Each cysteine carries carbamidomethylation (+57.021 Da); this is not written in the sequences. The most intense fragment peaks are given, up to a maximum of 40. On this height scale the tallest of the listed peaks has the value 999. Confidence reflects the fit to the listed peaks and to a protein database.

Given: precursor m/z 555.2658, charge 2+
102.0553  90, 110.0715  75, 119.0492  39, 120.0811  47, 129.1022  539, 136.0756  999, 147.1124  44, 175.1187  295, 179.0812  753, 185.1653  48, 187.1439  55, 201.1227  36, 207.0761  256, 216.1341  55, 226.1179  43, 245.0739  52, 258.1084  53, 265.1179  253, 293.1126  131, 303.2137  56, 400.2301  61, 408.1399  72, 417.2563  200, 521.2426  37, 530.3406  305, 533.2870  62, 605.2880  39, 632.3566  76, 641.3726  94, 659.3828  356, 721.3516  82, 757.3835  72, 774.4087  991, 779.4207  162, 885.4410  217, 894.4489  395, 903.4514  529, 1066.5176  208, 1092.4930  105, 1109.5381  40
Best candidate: (+43.01)-YEDEINKR
Assignment confidence: high, 90%
Mods: carbamylation on the N-terminus
Cleavages seen: 7 of 7
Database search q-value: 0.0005
Observed mass: 1108.517 Da
Residues the ladder does not order: none
Labelled peaks:
m/z 175.1187: y1
m/z 303.2137: y2
m/z 417.2563: y3
m/z 530.3406: y4
m/z 659.3828: y5
m/z 774.4087: y6
m/z 903.4514: y7
m/z 207.0761: b1
m/z 400.2301: y3-NH3
m/z 641.3726: y5-H2O
m/z 757.3835: y6-NH3
m/z 885.4410: y7-H2O
m/z 179.0812: a1
m/z 102.0553: imm. E
m/z 136.0756: imm. Y

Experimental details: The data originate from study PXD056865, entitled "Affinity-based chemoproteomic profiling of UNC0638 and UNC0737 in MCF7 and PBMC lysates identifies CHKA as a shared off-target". The sample was obtained from Homo sapiens. Sample details: strain: MCF7; material: whole cell lysate; extract: affinity pull-down on immobilised UNC0965 (biotinylated UNC0638). The protein sample was treated with trypsin for digestion. Run on Q Exactive. Processing: isotope clusters collapsed and converted to charge 1; other peaks left as measured.